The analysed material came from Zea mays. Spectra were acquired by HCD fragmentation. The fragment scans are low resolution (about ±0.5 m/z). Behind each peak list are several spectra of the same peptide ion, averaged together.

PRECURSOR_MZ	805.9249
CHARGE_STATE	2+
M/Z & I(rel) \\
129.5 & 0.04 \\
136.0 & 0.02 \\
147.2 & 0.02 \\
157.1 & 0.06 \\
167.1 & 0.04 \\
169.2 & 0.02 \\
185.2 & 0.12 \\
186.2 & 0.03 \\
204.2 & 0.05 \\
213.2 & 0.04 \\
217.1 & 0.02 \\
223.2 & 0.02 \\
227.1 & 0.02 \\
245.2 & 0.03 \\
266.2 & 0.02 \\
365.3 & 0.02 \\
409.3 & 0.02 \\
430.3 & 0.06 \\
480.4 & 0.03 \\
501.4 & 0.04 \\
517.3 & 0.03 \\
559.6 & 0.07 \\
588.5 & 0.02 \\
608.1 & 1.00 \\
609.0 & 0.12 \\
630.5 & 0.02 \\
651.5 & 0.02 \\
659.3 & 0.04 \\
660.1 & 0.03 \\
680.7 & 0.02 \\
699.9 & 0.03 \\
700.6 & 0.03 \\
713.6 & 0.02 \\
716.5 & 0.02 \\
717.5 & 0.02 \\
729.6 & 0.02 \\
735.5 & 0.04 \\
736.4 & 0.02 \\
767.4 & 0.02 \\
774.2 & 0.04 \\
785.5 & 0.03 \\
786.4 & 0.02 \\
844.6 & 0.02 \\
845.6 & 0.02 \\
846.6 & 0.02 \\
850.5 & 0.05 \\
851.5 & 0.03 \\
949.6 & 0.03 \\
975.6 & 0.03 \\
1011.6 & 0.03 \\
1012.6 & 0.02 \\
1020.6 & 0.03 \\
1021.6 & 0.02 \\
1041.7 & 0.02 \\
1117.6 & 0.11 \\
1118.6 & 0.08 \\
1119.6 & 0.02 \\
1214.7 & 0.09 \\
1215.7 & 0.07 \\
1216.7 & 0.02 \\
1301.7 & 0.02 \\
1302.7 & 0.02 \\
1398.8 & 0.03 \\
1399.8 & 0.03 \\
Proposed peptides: {"VLPSPPAVDFASPEGK": "confident"}
Mods: none
Intensity explained: 67%
Backbone bonds with an ion: 13 of 15
Explained peaks: y1 (147.2) | a2 (185.2) | y2 (204.2) | b2 (213.2) | y4 (430.3) | y5 (517.3) | y11(2+) (559.6) | y6 (588.5) | y12(2+) (608.1) | y13(2+) (651.5) | y14(2+) (699.9) | y7-H2O (717.5) | y7 (735.5) | y7 isotope (736.4) | y8 (850.5) | y8 isotope (851.5) | y9 (949.6) | y10 (1020.6) | y10 isotope (1021.6) | y11 (1117.6) | y11 isotope (1118.6) | y12 (1214.7) | y12 isotope (1215.7) | y14 (1398.8) | y14 isotope (1399.8)